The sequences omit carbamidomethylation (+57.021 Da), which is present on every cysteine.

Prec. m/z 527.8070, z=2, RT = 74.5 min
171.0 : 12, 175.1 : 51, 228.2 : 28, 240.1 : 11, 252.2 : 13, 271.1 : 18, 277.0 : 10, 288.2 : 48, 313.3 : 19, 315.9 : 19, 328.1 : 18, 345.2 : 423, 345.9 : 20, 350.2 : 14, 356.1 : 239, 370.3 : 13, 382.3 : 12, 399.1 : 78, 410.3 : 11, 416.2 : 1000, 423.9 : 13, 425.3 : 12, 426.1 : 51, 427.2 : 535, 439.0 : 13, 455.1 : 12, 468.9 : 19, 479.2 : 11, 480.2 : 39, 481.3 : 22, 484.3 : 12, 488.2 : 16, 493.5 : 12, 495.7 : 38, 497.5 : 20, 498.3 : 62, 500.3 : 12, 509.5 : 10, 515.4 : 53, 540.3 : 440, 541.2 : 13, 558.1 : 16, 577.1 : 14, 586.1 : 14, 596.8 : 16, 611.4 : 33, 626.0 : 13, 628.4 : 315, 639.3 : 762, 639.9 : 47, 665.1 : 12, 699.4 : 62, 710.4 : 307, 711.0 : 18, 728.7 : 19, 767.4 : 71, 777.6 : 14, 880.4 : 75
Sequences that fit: {"(pyro)-QLMALVAGLR": 0.99}
Modifications: cyclisation to pyroglutamate on the N-terminus
Calculated monoisotopic mass: 1053.6005 Da
Precursor error: -1.0 ppm
Backbone bonds with an ion: 7 of 9
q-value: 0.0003
Neutral mass: 1053.599 Da
Fragment annotation: 175.1 (y1); 288.2 (y2); 345.2 (y3); 416.2 (y4); 515.4 (y5); 628.4 (y6); 699.4 (y7); 356.1 (b3); 427.2 (b4); 540.3 (b5); 639.3 (b6); 710.4 (b7); 767.4 (b8); 880.4 (b9); 498.3 (y5-17); 541.2 (b5 iso1)

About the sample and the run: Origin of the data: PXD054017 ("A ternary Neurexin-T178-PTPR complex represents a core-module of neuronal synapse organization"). Species listed for the study: Mus musculus and Rattus norvegicus. Conditions of this sample: material: brain membrane fraction; treatment: affinity purification with anti-TAFA2; method: Orbitrap Elite, CID top10. The protease here was trypsin. Fragmentation | CID. The fragment scans are low resolution (about ±0.5 m/z).